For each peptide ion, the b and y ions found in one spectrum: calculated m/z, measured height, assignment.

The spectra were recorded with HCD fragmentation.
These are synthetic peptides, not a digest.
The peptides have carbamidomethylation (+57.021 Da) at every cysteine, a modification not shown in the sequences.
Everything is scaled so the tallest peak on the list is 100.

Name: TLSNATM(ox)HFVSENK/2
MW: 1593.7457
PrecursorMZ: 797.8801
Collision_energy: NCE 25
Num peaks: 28
147.113 7 y1
215.139 18 b2
261.156 25 y2
302.171 6 b3
390.198 6 y3
416.214 3 b4
477.230 47 y4
487.251 10 b5
554.758 3 y9²⁺
576.299 10 y5
590.277 5 y10²⁺
647.298 19 y11²⁺
690.814 100 y12²⁺
723.367 14 y6
735.334 3 b7
747.356 11 y13²⁺
860.426 16 y7
872.393 7 b8
1007.461 9 y8
1019.461 10 b9
1108.509 23 y9
1118.530 32 b10
1179.546 11 y10
1205.562 4 b11
1293.589 6 y11
1334.604 14 b12
1380.621 24 y12
1448.647 7 b13

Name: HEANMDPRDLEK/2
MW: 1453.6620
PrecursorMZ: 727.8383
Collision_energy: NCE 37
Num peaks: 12
147.113 3 y1
267.109 42 b2
338.146 5 b3
389.239 1 y3
452.189 4 b4
504.266 2 y4
583.229 2 b5
698.256 18 b6
757.420 100 y6
1117.531 2 y9
1188.568 8 y10
1317.610 4 y11

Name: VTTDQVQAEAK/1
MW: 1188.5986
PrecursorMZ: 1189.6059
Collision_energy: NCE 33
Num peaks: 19
147.113 11 y1
201.123 22 b2
218.150 31 y2
302.171 4 b3
347.193 20 y3
417.198 32 b4
418.230 63 y4
545.257 100 b5
546.288 78 y5
644.325 55 b6
645.357 43 y6
772.384 18 b7
773.415 22 y7
843.421 20 b8
888.442 11 y8
972.463 11 b9
989.490 11 y9
1043.500 3 b10
1090.537 6 y10

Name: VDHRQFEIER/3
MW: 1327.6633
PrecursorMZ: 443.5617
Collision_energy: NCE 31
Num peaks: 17
175.119 21 y1
215.103 4 b2
254.635 1 b4²⁺
304.162 6 y2
318.664 3 b5²⁺
352.162 1 b3
411.211 2 y6²⁺
417.246 17 y3
456.720 3 b7²⁺
489.262 16 y7²⁺
508.263 2 b4
546.288 11 y4
557.791 100 y8²⁺
615.305 38 y9²⁺
693.357 6 y5
821.415 6 y6
912.432 2 b7

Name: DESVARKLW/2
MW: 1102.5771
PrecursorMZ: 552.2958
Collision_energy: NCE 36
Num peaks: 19
205.097 39 y1
245.077 70 b2
318.181 11 y2
332.109 24 b3
337.211 3 y5²⁺
386.745 8 y6²⁺
430.261 29 y7²⁺
431.177 2 b4
446.276 7 y3
450.251 21 b8²⁺
494.782 9 y8²⁺
602.377 12 y4
658.315 6 b6
673.414 80 y5
772.483 38 y6
786.410 44 b7
859.515 100 y7
899.495 16 b8
988.557 1 y8

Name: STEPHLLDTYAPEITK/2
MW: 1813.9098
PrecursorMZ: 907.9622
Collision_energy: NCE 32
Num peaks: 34
147.113 21 y1
189.087 7 b2
248.160 56 y2
318.130 4 b3
361.245 29 y3
415.182 3 b4
490.287 5 y4
552.241 39 b5
579.277 2 b10²⁺
587.340 100 y5
614.796 2 b11²⁺
658.377 24 y6
663.322 2 b12²⁺
665.325 33 b6
700.875 20 y12²⁺
727.844 1 b13²⁺
749.401 54 y13²⁺
778.409 16 b7
813.922 2 y14²⁺
821.440 9 y7
864.446 1 y15²⁺
893.436 16 b8
922.488 19 y8
994.484 11 b9
1037.515 28 y9
1150.599 42 y10
1157.547 12 b10
1228.584 35 b11
1263.683 26 y11
1325.637 1 b12
1400.742 7 y12
1454.680 10 b13
1497.795 6 y13
1567.764 3 b14

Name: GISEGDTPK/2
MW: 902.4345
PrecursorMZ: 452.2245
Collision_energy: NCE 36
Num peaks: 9
147.113 22 y1
171.113 19 b2
244.166 100 y2
258.145 3 b3
345.213 15 y3
460.240 3 y4
517.262 32 y5
646.304 8 y6
733.336 40 y7

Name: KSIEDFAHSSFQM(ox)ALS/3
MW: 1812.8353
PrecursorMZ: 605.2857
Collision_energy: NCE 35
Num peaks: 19
106.050 18 y1
110.071 28 imm H
216.134 5 b2
219.134 15 y2
329.218 3 b3
458.261 2 b4
464.730 6 b8²⁺
508.246 5 b9²⁺
551.762 24 b10²⁺
573.288 7 b5
625.296 51 b11²⁺
689.325 100 b12²⁺
720.356 3 b6
762.843 36 b13²⁺
791.393 8 b7
798.362 13 b14²⁺
928.452 5 b8
1015.484 3 b9
1249.585 6 b11